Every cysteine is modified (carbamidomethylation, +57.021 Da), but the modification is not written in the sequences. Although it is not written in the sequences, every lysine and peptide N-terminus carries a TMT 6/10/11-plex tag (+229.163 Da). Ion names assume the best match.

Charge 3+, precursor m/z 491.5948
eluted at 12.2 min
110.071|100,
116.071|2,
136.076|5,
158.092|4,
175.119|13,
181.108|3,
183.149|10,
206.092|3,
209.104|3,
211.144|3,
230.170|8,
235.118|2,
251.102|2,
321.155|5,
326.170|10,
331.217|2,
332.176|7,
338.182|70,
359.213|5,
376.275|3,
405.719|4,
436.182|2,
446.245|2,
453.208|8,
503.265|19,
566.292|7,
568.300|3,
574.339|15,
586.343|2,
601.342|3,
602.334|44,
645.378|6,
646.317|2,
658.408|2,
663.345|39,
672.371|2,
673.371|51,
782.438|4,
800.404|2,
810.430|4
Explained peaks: [(110.07, "imm(H)"), (338.18, "y2+"), (673.37, "b5+"), (602.33, "b4+"), (663.35, "y5+"), (503.27, "b3+"), (574.34, "a4+"), (175.12, "y1+"), (183.15, "int(PI-CO)"), (326.17, "int(PID)"), (230.17, "intact tag"), (453.21, "y3+"), (566.29, "y4+"), (332.18, "y5++"), (645.38, "a5+"), (321.16, "y2-NH3+"), (359.21, "b1+"), (136.08, "imm(Y)"), (158.09, "y1-NH3+"), (810.43, "b6+"), (405.72, "b6++"), (782.44, "a6+"), (568.30, "b9++"), (181.11, "int(AH-CO)"), (211.14, "int(PI)"), (209.10, "int(AH)"), (800.40, "y6+"), (446.25, "b2+"), (436.18, "y3-NH3+"), (331.22, "a1+"), (235.12, "int(HP)"), (646.32, "y5-NH3+")]
Best match: ESGVAHPIDYR
Confidence in the match: 99%
Modified residues: only the fixed ones
Formula: C62[13C]4H102N17[15N]O20
Cleavages seen: 10 of 10
Order not shown by the fragments: none

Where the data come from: The sample was taken from Gallus gallus. Sample details: strain: specific-pathogen-free chicken; material: bursa of Fabricius; fraction: 5. Proteins were subjected to digestion with trypsin. Peptides were fragmented with HCD and the spectra were recorded on Q Exactive Plus.